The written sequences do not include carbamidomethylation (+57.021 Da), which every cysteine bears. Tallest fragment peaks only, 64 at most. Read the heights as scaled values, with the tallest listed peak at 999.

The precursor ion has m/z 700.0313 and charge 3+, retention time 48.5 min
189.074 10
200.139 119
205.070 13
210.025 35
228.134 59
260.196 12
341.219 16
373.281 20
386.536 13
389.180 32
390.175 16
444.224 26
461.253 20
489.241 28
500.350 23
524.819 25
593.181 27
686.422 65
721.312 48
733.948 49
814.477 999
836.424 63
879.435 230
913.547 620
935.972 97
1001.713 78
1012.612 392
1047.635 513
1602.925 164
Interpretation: NIISGTSMSCPHAAGVAALLK (90%)
Modified residues: only the fixed ones
Elemental formula: C89H152N26O28S2
Mass error: +0.5 ppm
Share of listed intensity explained: 28%
Bonds covered: 5 of 20
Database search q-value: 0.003
Precursor neutral mass: 2097.072 Da
Cleavage: one end was not made by the enzyme
Order not fixed by the main ion series: N1-I2, S4-C10, P11-A18, L20-K21
Identified fragments: {"200.139": "a2", "228.134": "b2", "260.196": "y2", "341.219": "b3", "373.281": "y3", "879.435": "y18^2+", "935.972": "y19^2+", "1047.635": "y11"}

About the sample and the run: Digest: trypsin. The peptides were measured on Q Exactive.